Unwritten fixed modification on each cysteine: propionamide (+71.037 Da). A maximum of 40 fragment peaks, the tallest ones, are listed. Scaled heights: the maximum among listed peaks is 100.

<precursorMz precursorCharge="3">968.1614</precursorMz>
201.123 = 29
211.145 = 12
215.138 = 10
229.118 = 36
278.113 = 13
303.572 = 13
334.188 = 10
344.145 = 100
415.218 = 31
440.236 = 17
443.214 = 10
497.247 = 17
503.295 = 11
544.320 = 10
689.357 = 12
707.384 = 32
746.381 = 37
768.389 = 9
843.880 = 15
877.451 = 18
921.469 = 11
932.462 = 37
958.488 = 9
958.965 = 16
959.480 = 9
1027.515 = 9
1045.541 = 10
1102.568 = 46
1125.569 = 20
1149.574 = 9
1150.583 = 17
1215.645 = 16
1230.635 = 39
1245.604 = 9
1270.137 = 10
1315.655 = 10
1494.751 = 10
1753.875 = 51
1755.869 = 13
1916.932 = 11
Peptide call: VEDVPIPVHYPPESQLGLWGGEGWLK
How sure: almost certain
Molecular formula: C137H200N32O38; Theoretical neutral mass: 2901.4701 Da; Species: Bos taurus; Stretches of unproven order: V1-E2, P5-I6, P7-V8, P11-Q15, G21-E22, G23-K26
Peak labels: a2 = 201.123, int. PI = 211.145, b2 = 229.118, int. PVH = 334.188, b3 = 344.145, a4 = 415.218, b4 = 443.214, int. PVHY = 497.247, y4 = 503.295, int. PIPVH = 544.320, y6 = 689.357, int. PIPVHY = 707.384, y7 = 746.381, y16²⁺ = 877.451, y8 = 932.462, y17²⁺ = 958.965, y18²⁺ = 1027.515, y9 = 1045.541, y10 = 1102.568, y20²⁺ = 1125.569, b10 = 1149.574, y11 = 1215.645, y22²⁺ = 1230.635, y16 = 1753.875, y17 = 1916.932

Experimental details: Sample source (organism): Bos taurus. Experimental condition: strain: German Holstein; material: kidney cortex and medulla; medium: total mixed ration, 15% crude protein. Digest: trypsin. Note that the instrument was Q Exactive HF.